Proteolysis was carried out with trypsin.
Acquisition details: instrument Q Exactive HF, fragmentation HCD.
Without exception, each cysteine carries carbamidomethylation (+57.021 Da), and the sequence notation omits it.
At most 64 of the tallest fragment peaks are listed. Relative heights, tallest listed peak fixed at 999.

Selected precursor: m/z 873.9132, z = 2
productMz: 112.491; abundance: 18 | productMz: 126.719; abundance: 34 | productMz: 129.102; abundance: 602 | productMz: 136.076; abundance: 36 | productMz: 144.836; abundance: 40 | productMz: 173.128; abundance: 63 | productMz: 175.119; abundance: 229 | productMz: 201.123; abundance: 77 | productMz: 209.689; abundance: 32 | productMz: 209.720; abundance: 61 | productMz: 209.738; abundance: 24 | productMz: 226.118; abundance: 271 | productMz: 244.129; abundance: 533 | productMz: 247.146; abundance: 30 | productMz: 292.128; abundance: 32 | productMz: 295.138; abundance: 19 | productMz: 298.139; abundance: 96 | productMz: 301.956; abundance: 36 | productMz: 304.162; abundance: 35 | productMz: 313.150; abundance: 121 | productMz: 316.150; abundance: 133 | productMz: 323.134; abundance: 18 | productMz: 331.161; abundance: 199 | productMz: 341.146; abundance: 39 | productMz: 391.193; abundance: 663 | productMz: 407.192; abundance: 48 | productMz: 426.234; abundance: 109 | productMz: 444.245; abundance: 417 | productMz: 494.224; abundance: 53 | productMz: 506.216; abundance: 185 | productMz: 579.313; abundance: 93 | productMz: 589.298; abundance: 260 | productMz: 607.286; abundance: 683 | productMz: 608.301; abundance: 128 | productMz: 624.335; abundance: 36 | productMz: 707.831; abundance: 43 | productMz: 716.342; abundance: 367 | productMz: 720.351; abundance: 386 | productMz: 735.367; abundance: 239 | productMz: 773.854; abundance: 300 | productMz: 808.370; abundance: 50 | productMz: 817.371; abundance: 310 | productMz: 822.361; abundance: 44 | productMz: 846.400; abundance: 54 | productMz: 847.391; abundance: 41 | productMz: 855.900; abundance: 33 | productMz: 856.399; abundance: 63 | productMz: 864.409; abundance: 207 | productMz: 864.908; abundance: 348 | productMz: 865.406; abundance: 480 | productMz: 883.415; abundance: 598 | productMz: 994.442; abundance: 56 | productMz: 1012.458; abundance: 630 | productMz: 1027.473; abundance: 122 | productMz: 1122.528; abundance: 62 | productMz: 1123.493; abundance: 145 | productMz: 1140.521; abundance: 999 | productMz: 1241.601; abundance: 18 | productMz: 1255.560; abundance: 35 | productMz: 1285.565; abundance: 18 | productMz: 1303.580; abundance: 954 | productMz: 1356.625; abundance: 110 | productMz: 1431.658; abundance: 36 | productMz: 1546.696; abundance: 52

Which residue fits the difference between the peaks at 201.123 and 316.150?
The spacing of 115.027 matches aspartate (D), whose residue mass is 115.027.

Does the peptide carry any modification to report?
Modifications to report: none.

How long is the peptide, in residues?
14 residues.

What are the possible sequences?
1. LSDKYQEYITDSER | 0.99

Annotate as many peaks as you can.
m/z 136.076: immonium Y
m/z 173.128: a(2)
m/z 175.119: y(1)
m/z 201.123: b(2)
m/z 244.129: int DK
m/z 292.128: int YQ
m/z 298.139: b(3)-H2O
m/z 304.162: y(2)
m/z 313.150: int SDK-H2O
m/z 316.150: b(3)
m/z 331.161: int SDK
m/z 391.193: y(3)
m/z 407.192: int DKY
m/z 426.234: b(4)-H2O
m/z 444.245: b(4)
m/z 494.224: int SDKY
m/z 506.216: y(4)
m/z 589.298: b(5)-H2O
m/z 707.831: y(11)-NH3^2
m/z 716.342: y(11)^2
m/z 720.351: y(6)
m/z 735.367: b(6)
m/z 773.854: y(12)^2
m/z 808.370: y(13)-H2O^2
m/z 817.371: y(13)^2
m/z 846.400: b(7)-H2O
m/z 864.409: b(7)
m/z 864.908: precursor-H2O^2
m/z 865.406: precursor-NH3^2
m/z 883.415: y(7)
m/z 994.442: y(8)-H2O
m/z 1012.458: y(8)
m/z 1027.473: b(8)
m/z 1123.493: y(9)-NH3
m/z 1140.521: y(9)
m/z 1241.601: b(10)
m/z 1285.565: y(10)-H2O
m/z 1303.580: y(10)
m/z 1356.625: b(11)
m/z 1546.696: y(12)

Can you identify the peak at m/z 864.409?
The peak at m/z 864.409 is assigned to b(7), which represents the first 7 residues (LSDKYQE), charge 1+.